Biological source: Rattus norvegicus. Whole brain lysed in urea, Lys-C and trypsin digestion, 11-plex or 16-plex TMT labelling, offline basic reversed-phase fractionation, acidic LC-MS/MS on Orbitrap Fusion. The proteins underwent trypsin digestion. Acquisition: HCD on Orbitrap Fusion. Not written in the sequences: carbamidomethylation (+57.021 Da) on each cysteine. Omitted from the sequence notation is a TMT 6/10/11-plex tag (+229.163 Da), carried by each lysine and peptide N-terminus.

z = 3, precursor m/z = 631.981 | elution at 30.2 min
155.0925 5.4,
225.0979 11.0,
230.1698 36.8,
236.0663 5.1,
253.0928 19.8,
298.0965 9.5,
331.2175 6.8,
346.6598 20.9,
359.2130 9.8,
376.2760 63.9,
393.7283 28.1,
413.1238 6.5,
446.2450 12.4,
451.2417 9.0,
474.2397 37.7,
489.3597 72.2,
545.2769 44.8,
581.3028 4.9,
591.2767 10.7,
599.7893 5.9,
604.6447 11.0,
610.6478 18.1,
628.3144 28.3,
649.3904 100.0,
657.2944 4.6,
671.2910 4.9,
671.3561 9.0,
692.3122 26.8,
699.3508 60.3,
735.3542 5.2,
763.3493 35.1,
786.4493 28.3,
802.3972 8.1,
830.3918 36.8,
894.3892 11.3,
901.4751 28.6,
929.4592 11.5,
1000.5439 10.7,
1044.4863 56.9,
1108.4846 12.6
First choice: EDAM[Oxidation]AMVDHCLK
P(correct): 0.99
Mods: oxidation on M4; Matched intensity: 90%; Protein's organism: Rattus norvegicus; Stretches of unproven order: none
What each peak is:
225.10,int(DH-CO)
230.17,whole tag
253.09,int(DH)
298.10,int(HC)
331.22,a(1)
359.21,b(1)
376.28,y(1)
393.73,y(4)^2
413.12,int(DHC)
446.25,a(2)
451.24,y(5)^2
474.24,b(2)
489.36,y(2)
545.28,b(3)
610.65,p-CH4SO^3
628.31,b(4)-CH4SO
649.39,y(3)
692.31,b(4)
699.35,b(5)-CH4SO
735.35,a(5)
763.35,b(5)
786.45,y(4)
830.39,b(6)-CH4SO
894.39,b(6)
901.48,y(5)
929.46,b(7)-CH4SO
1000.54,y(6)
1044.49,b(8)-CH4SO
1108.48,b(8)